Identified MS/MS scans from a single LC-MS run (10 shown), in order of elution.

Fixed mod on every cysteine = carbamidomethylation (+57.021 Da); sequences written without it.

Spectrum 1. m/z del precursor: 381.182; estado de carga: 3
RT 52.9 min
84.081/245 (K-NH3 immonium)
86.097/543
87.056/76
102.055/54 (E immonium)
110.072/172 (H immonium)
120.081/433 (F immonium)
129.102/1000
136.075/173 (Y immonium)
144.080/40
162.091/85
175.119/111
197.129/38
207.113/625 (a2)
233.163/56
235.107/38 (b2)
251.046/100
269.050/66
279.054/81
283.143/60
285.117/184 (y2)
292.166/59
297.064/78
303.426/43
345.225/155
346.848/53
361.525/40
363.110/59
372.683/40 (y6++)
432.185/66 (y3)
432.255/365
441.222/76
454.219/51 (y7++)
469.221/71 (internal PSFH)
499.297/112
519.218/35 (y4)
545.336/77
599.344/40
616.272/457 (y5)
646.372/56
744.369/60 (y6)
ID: SFYKPSFHE
Estimated probability: 0.99
Not ruled out: none found
Cleavages seen: 6 of 8; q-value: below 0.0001; Protein's organism: Bacillus atrophaeus; Stretches of unproven order: S1-F2, H8-E9

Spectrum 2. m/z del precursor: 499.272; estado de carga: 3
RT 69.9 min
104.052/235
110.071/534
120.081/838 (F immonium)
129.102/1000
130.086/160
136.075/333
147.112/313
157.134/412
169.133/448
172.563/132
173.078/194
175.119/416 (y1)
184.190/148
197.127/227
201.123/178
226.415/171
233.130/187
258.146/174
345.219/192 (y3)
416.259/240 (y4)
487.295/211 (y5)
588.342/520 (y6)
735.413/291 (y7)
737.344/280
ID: AKSFQQAFTAAGLR
Estimated probability: 0.90
Not ruled out: none found
Cleavages seen: 6 of 13; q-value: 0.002; Protein's organism: Bacillus atrophaeus; Stretches of unproven order: A1-A7, G12-L13

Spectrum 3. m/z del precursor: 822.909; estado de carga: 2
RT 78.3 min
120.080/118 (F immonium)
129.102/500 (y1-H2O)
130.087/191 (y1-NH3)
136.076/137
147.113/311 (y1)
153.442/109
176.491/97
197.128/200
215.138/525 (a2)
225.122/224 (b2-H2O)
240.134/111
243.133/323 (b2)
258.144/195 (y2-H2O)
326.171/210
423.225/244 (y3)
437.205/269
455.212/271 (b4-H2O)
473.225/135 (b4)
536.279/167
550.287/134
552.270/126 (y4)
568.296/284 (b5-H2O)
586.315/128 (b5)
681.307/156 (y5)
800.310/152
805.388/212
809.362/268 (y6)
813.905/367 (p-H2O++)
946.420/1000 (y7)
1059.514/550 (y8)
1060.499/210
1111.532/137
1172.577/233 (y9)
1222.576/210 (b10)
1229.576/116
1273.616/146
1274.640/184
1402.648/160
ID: ELETLIHQEEFEK
Estimated probability: 0.99
Not ruled out: none found
Cleavages seen: 9 of 12; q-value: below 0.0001; Protein's organism: Bacillus atrophaeus; Stretches of unproven order: E1-L2, E3-T4, F11-E12

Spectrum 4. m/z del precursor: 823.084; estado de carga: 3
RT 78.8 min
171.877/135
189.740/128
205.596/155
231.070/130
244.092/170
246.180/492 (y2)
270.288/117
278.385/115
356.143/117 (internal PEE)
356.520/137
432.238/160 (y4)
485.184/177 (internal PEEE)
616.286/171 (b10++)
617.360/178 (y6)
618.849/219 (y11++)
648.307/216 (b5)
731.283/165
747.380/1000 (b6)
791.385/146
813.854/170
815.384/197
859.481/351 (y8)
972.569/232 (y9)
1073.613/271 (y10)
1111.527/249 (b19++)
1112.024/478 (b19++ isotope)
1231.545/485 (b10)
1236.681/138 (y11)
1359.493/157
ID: SFRQEVPEEEYTIELGKADVK
Estimated probability: 0.90
Not ruled out: none found
Cleavages seen: 9 of 20; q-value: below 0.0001; Protein's organism: Bacillus atrophaeus; Stretches of unproven order: S1-E5, P7-E10, E14-L15, G16-K17, A18-D19, V20-K21

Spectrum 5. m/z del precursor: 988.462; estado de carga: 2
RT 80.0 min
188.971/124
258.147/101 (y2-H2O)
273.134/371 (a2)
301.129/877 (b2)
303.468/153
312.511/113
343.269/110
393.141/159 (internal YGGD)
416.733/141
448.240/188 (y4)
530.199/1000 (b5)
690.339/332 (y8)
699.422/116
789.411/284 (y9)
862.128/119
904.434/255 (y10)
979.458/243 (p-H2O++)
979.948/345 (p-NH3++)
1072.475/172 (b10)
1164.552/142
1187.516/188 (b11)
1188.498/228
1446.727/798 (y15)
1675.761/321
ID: HYGGDPANFLDVGGGATAEK
Estimated probability: 0.90
Not ruled out: none found
Cleavages seen: 6 of 19; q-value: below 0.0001; Protein's organism: Bacillus atrophaeus; Stretches of unproven order: H1-Y2, G3-D5, P6-L10, G13-A16, T17-K20

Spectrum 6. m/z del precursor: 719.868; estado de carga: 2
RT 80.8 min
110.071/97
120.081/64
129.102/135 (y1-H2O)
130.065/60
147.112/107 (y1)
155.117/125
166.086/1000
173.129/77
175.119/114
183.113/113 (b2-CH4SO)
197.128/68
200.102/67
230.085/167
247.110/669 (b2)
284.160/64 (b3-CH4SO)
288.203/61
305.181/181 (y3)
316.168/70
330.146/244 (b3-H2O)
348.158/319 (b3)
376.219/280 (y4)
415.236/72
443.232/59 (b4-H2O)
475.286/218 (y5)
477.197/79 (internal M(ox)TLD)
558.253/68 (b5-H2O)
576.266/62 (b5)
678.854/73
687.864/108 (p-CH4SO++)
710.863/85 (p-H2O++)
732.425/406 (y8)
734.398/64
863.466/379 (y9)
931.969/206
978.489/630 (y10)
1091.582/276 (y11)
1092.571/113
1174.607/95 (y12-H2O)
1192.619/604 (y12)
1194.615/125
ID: VM(ox)TLDMGTVVAGTK
Estimated probability: 0.99
Not ruled out: none found
Cleavages seen: 9 of 13; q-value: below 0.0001; Protein's organism: Bacillus atrophaeus; Stretches of unproven order: V1-M2, G7-V9, G12-T13

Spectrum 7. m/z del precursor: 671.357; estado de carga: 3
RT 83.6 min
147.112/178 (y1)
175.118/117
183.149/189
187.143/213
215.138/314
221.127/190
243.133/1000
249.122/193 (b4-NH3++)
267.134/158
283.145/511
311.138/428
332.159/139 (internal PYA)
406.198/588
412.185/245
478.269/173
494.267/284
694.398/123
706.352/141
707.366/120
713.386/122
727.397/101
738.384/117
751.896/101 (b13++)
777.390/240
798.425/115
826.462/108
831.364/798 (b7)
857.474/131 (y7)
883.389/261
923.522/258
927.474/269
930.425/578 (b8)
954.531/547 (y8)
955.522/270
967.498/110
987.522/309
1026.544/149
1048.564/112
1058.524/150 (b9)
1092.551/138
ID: DRLEGMEVKPYALYVTK
Estimated probability: 0.90
Not ruled out: none found
Cleavages seen: 6 of 16; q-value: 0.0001; Protein's organism: Bacillus atrophaeus; Stretches of unproven order: D1-E7, Y11-L13, Y14-T16

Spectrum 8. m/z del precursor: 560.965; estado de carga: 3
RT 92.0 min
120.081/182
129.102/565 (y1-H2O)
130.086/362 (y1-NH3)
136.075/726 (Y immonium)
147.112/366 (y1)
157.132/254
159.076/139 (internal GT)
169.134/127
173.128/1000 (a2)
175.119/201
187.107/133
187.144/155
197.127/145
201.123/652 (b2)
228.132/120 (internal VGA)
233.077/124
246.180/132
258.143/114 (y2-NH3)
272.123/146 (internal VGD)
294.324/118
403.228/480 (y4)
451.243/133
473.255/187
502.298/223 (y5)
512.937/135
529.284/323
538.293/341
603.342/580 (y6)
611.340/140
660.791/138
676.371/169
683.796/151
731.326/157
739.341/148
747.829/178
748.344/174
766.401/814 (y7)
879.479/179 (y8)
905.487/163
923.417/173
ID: SLVGDAGTTLYTVGAQK
Estimated probability: 0.90
Not ruled out: none found
Cleavages seen: 7 of 16; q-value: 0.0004; Protein's organism: Bacillus atrophaeus; Stretches of unproven order: S1-L2, V3-T9, G14-Q16

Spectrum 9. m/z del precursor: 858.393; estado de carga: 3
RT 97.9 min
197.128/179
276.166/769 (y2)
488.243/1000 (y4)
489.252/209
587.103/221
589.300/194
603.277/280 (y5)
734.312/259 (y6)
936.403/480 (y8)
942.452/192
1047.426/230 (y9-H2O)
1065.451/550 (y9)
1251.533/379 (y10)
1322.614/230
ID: YKGLGEM(ox)NATQLWETTMDPDTR
Estimated probability: 0.90
Not ruled out: none found
Cleavages seen: 7 of 21; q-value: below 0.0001; Protein's organism: Bacillus atrophaeus; Stretches of unproven order: Y1-L12, P19-D20, T21-R22

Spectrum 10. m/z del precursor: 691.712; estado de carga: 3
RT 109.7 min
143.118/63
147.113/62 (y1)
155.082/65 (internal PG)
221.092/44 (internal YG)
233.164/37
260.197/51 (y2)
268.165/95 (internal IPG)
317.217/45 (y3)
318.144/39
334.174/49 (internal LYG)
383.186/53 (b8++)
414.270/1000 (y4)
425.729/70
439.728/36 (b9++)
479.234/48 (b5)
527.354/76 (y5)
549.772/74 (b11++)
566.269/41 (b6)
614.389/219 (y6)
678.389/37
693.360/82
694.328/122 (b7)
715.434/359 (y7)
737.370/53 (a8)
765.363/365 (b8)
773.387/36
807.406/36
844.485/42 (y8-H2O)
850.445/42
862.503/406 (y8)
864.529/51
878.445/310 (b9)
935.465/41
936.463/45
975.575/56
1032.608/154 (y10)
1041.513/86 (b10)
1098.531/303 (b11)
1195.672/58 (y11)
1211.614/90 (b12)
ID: AAAQHSQALYGLFTSIPGLK
Estimated probability: 0.99
Not ruled out: none found
Cleavages seen: 15 of 19; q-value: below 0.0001; Protein's organism: Bacillus atrophaeus; Stretches of unproven order: A1-H5

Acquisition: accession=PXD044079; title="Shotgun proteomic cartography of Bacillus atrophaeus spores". This one is from Bacillus atrophaeus ATCC 9372. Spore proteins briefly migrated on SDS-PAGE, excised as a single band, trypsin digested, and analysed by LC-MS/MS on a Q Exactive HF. Sample details: strain: ATCC 9372; material: spores; extract: SDS-PAGE single band, trypsin digest. The protease here was trypsin. Instrument: Q Exactive HF.